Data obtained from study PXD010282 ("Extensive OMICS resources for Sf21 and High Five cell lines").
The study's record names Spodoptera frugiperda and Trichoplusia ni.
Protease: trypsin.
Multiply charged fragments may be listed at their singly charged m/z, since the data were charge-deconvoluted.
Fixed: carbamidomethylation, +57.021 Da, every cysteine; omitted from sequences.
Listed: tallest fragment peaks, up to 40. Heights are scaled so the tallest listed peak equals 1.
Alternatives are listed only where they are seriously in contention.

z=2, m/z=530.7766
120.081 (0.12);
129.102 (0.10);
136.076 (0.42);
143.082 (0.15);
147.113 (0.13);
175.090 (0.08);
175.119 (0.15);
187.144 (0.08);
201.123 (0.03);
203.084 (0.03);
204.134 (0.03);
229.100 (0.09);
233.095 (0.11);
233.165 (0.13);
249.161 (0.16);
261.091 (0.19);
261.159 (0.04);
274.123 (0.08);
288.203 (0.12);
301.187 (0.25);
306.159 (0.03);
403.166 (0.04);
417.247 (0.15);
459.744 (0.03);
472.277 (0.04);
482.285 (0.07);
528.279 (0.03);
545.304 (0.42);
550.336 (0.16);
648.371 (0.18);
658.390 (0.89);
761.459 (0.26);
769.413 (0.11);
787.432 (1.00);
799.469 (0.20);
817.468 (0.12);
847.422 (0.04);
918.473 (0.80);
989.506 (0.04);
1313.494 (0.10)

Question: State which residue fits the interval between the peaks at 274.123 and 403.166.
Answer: The difference is 129.043, which corresponds to glutamate (E), residue mass 129.043.

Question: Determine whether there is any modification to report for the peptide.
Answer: No reportable modification.

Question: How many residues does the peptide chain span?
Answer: Residues: 9.

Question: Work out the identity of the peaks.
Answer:
143.082  b_2
175.090  int. AM-CO
175.119  y_1
203.084  int. AM
233.095  int. ME-CO
261.091  int. ME
274.123  b_3
288.203  y_2
403.166  b_4
417.247  y_3
459.744  y_7 2+
528.279  y_4-NH3
545.304  y_4
658.390  y_5
787.432  y_6
918.473  y_7
989.506  y_8

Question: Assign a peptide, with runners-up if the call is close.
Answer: AAMELQELR
Estimated confidence: 99%
Also possible: none